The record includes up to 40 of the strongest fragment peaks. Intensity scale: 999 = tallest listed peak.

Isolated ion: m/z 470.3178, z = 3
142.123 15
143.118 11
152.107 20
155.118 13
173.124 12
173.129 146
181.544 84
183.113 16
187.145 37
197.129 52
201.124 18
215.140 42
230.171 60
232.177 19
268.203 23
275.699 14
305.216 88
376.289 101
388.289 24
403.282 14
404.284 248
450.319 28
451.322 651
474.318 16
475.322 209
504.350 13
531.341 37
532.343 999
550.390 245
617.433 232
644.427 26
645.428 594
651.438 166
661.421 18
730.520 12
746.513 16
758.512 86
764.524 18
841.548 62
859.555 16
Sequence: (tmtpro)-VAGILTVK(tmtpro)
Confidence in the match: secure, 99%
Mods: a TMTpro tag on the N-terminus and a TMTpro tag on K8
Elemental formula: C53[13C]14H119N11[15N]4O16
Calculated mass: 1407.9310 Da
Precursor mass error: +0.4 ppm
Cleavages seen: 7 of 7
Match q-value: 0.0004
Protein's organism: Mus musculus
Observed mass: 1407.932 Da
Fragment annotation:
142.123 15 ?
143.118 11 ?
152.107 20 ?
155.118 13 ?
173.124 12 ?
173.129 146 internal TV-CO
181.544 84 ?
183.113 16 internal TV-H2O
187.145 37 internal LT-CO
197.129 52 internal LT-H2O
201.124 18 internal TV
215.140 42 internal LT
230.171 60 ?
232.177 19 ?
268.203 23 ?
275.699 14 y2²⁺
305.216 88 tag ion
376.289 101 a1
388.289 24 ?
403.282 14 ?
404.284 248 b1
450.319 28 ?
451.322 651 y1
474.318 16 ?
475.322 209 b2
504.350 13 a3
531.341 37 ?
532.343 999 b3
550.390 245 y2
617.433 232 a4
644.427 26 ?
645.428 594 b4
651.438 166 y3
661.421 18 ?
730.520 12 a5
746.513 16 y4-H2O
758.512 86 b5
764.524 18 y4
841.548 62 b6-H2O
859.555 16 b6

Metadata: The sample derives from Mus musculus. Sample conditions: strain: Ts65Dn x B6C3F1 offspring; material: cerebral cortex synaptic fraction; extract: Triton-insoluble synaptic fraction. Proteolytic enzyme: trypsin. The instrument in this experiment was Orbitrap Fusion.